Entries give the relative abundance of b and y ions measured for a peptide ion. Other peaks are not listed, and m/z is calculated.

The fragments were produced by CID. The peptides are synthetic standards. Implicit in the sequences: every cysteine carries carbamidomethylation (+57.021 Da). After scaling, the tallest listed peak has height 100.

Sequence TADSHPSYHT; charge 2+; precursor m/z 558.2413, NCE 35
(173.09,3%) <b2>, (257.12,4%) <y2>, (288.12,6%) <b3>, (371.17,5%) <y6^2+>, (375.15,3%) <b4>, (414.69,18%) <y7^2+>, (420.19,4%) <y3>, (472.20,49%) <y8^2+>
(498.71,100%) <b9^2+>, (507.22,15%) <y4>, (507.72,63%) <y9^2+>, (512.21,45%) <b5>, (604.27,71%) <y5>, (609.26,2%) <b6>, (696.29,5%) <b7>, (741.33,9%) <y6>
(828.36,11%) <y7>, (859.36,14%) <b8>, (943.39,17%) <y8>, (996.42,3%) <b9>

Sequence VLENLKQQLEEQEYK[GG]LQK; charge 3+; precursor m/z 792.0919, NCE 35
(275.17,6%) <y2>, (342.20,6%) <b3>, (388.26,25%) <y3>, (397.23,3%) <y5^2+>, (456.25,6%) <b4>, (461.75,2%) <y6^2+>, (477.27,5%) <b8^2+>, (525.78,6%) <y7^2+>
(533.82,9%) <b9^2+>, (569.33,20%) <b5>, (590.30,11%) <y8^2+>, (598.34,13%) <b10^2+>, (630.39,46%) <y4>, (654.83,12%) <y9^2+>, (662.86,16%) <b11^2+>, (697.42,8%) <b6>
(711.37,14%) <y10^2+>, (726.89,20%) <b12^2+>, (775.40,12%) <y11^2+>, (825.48,10%) <b7>, (839.43,7%) <y12^2+>, (872.94,9%) <b14^2+>, (903.47,51%) <y13^2+>, (922.50,47%) <y6>
(953.54,24%) <b8>, (960.02,18%) <y14^2+>, (994.01,24%) <b15^2+>, (1017.04,19%) <y15^2+>, (1050.56,43%) <y7>, (1066.63,26%) <b9>, (1081.56,100%) <y16^2+>, (1114.58,24%) <b17^2+>
(1138.10,10%) <y17^2+>, (1179.60,29%) <y8>, (1195.67,23%) <b10>, (1308.64,15%) <y9>, (1324.71,11%) <b11>, (1421.73,2%) <y10>, (1452.77,5%) <b12>, (1581.81,4%) <b13>
(1744.88,4%) <b14>

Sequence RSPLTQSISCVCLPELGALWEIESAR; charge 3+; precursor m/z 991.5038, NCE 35
(333.19,12%) <y3>, (341.19,1%) <b3>, (442.25,2%) <b8^2+>, (454.28,5%) <b4>, (462.23,14%) <y4>, (485.77,2%) <b9^2+>, (502.26,1%) <y8^2+>, (537.78,1%) <y9^2+>
(555.32,4%) <b5>, (566.29,3%) <y10^2+>, (575.31,20%) <y5>, (615.32,7%) <b11^2+>, (622.84,4%) <y11^2+>, (683.38,5%) <b6>, (687.36,6%) <y12^2+>, (695.33,10%) <b12^2+>
(704.36,45%) <y6>, (735.88,36%) <y13^2+>, (751.88,26%) <b13^2+>, (770.42,4%) <b7>, (792.43,16%) <y14^2+>, (800.40,3%) <b14^2+>, (864.92,21%) <b15^2+>, (872.44,25%) <y15^2+>
(883.50,27%) <b8>, (890.44,100%) <y7>, (921.97,69%) <y16^2+>, (949.98,38%) <b17^2+>, (970.53,12%) <b9>, (1001.99,3%) <y17^2+>, (1003.52,35%) <y8>, (1042.04,35%) <b19^2+>
(1045.51,8%) <y18^2+>, (1074.56,30%) <y9>, (1130.56,5%) <b10>, (1131.58,93%) <y10>, (1135.08,19%) <b20^2+>, (1145.56,5%) <y20^2+>, (1199.60,34%) <b21^2+>, (1209.59,4%) <y21^2+>
(1229.63,15%) <b11>, (1244.66,16%) <y11>, (1256.14,37%) <b22^2+>, (1260.12,4%) <y22^2+>, (1320.66,56%) <b23^2+>, (1364.18,13%) <b24^2+>, (1365.19,19%) <y24^2+>, (1373.71,5%) <y12>
(1389.66,9%) <b12>, (1399.70,14%) <b25^2+>, (1408.70,2%) <y25^2+>, (1470.76,83%) <y13>, (1502.75,40%) <b13>, (1583.84,7%) <y14>, (1743.87,4%) <y15>

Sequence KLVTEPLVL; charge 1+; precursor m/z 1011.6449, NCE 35
(341.25,3%) <b3>, (441.31,9%) <y4>, (442.30,2%) <b4>, (570.35,1%) <y5>, (571.34,43%) <b5>, (668.40,3%) <b6>, (671.40,2%) <y6>, (781.48,20%) <b7>
(880.55,100%) <b8>, (883.55,2%) <y8>

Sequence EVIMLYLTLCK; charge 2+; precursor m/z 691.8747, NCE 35
(229.12,8%) <b2>, (307.14,12%) <y2>, (317.68,8%) <y5^2+>, (342.20,19%) <b3>, (399.21,12%) <y6^2+>, (420.23,23%) <y3>, (455.76,23%) <y7^2+>, (473.24,15%) <b4>
(521.28,100%) <y4>, (577.82,35%) <y9^2+>, (586.33,27%) <b5>, (627.35,38%) <y10^2+>, (634.36,85%) <y5>, (749.39,23%) <b6>, (797.42,100%) <y6>, (862.47,46%) <b7>
(910.51,46%) <y7>, (963.52,23%) <b8>, (1041.55,46%) <y8>, (1076.61,12%) <b9>, (1154.63,23%) <y9>, (1236.64,31%) <b10>, (1253.70,8%) <y10>